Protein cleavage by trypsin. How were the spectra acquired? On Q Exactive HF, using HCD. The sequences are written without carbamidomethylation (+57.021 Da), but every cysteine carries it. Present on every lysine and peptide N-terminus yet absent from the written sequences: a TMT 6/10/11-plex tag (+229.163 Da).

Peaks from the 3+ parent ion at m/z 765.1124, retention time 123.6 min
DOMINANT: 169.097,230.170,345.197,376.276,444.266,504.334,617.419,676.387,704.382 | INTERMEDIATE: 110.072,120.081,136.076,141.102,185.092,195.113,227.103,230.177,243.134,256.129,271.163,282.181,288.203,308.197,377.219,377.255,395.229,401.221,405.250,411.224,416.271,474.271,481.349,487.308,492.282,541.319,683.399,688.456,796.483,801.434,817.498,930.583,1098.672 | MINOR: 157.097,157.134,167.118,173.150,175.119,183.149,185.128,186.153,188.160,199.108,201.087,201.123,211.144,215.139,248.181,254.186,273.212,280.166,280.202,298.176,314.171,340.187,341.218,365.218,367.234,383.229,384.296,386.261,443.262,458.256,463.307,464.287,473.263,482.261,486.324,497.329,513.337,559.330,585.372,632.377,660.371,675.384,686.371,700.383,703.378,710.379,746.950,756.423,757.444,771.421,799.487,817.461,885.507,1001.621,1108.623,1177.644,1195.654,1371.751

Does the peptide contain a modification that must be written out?
No modifications to list.

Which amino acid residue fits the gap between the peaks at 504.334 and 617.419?
The two peaks differ by 113.085; this matches leucine or isoleucine (L/I), residue mass 113.084.

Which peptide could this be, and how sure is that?
DVPYPPPLSPAIEAIQK - secure, 99%

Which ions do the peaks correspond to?
704.382 b4, 444.266 b2, 504.334 y2, 230.170 whole tag, 376.276 y1, 676.387 a4, 169.097 int(PA), 345.197 b1, 617.419 y3, 541.319 b3, 688.456 y4, 817.498 y5, 416.271 a2, 487.308 y2-NH3, 136.076 Y immonium, 492.282 int(PPPLS), 141.102 int(PA-CO), 395.229 int(PPLS), 801.434 b5, 1098.672 y8, 405.250 int(PPPL), 256.129 int(SPA), 282.181 int(PAI), 308.197 int(PPL), 930.583 y6, 243.134 int(IE), 185.092 int(SP), 195.113 int(PP), 411.224 int(PAIE), 482.261 int(PAIEA), 314.171 int(AIE), 157.134 int(AI-CO), 183.149 int(PL-CO), 298.176 int(PLS), 486.324 y2-H2O, 211.144 int(PL), 799.487 y5-H2O, 1195.654 b9, 185.128 int(AI), 157.097 int(SP-CO), 167.118 int(PP-CO), 1108.623 b8, 280.166 int(PLS-H2O), 686.371 b4-H2O, 215.139 int(IE-CO), 1001.621 y7, 1177.644 b9-H2O, 746.950 y12²⁺, 201.123 int(LS), 201.087 int(EA)

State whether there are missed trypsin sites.
Zero missed sites.

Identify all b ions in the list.
b1, b2, b3, b4, b5, b8 and b9.

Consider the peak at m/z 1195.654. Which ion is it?
Peak m/z 1195.654 -> b9: the first 9 residues (DVPYPPPLS), charge 1+.

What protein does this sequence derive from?
Prostaglandin reductase 2 (PTGR2, Q8N8N7), residues 262 to 278.